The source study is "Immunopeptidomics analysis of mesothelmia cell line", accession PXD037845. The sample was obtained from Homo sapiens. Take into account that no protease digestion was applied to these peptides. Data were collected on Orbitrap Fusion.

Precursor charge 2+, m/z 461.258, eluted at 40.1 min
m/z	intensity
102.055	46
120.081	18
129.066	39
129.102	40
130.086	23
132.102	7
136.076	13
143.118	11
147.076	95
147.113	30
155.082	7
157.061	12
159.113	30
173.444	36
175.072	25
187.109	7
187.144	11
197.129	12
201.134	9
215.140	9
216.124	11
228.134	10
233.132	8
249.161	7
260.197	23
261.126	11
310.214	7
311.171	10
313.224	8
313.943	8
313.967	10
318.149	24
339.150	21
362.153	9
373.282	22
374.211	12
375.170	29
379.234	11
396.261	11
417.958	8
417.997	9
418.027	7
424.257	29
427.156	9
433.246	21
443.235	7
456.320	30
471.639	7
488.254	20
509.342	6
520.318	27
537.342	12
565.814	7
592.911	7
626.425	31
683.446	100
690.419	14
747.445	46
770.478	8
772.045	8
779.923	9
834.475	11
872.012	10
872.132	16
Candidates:
* SSGGIM[+15.9949]LLK, 0.99
Monoisotopic mass: 920.5001 Da
Matched intensity: 51%
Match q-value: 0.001
From protein: Exosome complex component RRP45 (EXOSC9, Q06265)
Position in protein: 236-244
Organism: Homo sapiens
Measured neutral mass: 920.501 Da
Order not shown by the fragments: G4-I5
Peak assignments: 147.113 y1 +K; 260.197 y2 +L; 373.282 y3 +L; 520.318 y4 +M[+15.9949]; 690.419 y6 +GI; 747.445 y7 +G; 834.475 y8 +S; 175.072 b2 +SS; 129.102 y1-H2O; 130.086 y1-NH3; 456.320 y4-CH4SO; 626.425 y6-CH4SO; 683.446 y7-CH4SO; 770.478 y8-CH4SO; 157.061 b2-H2O; 147.076 a2; 228.134 internal-GGI; 318.149 internal-GIM[+15.9949]; 374.211 internal-IM[+15.9949]L; 375.170 internal-GGIM[+15.9949]